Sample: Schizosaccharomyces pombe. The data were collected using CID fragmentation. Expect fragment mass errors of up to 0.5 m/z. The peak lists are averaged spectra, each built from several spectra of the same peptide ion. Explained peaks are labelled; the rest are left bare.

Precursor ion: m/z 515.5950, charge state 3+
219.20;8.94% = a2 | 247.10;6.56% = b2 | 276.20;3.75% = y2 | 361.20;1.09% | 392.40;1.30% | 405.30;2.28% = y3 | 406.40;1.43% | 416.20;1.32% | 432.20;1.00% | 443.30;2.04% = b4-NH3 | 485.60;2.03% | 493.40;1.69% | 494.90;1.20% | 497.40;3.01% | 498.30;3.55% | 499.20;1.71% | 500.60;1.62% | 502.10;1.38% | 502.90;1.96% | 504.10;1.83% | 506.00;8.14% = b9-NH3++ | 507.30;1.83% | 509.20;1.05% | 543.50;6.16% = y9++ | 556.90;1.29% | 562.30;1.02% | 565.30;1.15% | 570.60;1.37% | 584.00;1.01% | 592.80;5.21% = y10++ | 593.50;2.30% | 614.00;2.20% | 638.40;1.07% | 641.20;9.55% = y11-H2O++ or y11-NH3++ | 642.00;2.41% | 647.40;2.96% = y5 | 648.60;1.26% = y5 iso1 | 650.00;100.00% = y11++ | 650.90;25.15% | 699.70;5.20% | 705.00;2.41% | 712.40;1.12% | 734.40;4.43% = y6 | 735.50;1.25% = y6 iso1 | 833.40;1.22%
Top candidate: FVNVDHVSELETR, high